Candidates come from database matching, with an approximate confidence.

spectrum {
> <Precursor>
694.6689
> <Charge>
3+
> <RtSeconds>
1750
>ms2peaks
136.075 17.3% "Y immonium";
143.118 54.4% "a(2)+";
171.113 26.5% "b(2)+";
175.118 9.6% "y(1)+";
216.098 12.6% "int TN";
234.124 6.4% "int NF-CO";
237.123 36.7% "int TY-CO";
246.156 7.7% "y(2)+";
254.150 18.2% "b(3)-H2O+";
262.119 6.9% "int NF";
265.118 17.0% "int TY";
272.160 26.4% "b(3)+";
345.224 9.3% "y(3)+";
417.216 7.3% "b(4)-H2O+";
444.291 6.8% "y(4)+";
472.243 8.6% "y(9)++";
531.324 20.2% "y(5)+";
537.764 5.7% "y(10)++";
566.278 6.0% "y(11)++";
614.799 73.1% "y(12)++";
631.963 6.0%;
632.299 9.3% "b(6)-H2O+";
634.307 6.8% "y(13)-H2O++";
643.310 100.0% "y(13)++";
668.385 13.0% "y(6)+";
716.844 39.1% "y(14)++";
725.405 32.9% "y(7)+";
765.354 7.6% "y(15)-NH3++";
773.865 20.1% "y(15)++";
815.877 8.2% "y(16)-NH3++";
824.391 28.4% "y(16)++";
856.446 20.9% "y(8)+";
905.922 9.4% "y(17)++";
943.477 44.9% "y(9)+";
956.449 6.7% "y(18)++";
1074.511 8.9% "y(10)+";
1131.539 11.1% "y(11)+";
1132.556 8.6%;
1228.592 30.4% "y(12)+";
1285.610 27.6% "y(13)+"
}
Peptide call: GITYTNFGPGMSMGHSVVAR, 99%
Calculated monoisotopic mass: 2080.9823 Da
Error: +1.3 ppm
Cleavages seen: 18 of 19
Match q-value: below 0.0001
From protein: Meso-diaminopimelate D-dehydrogenase (Amuc_0581, B2UPE1)

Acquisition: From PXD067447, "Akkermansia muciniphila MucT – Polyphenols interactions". Source organism: Akkermansia muciniphila ATCC BAA-835. The sample: strain: MucT (ATCC BAA-835); material: cells; medium: basal medium; treatment: vehicle control; time: 21 h. Proteolysis: trypsin. The instrument in this experiment was Orbitrap Exploris 480; ions were fragmented by HCD.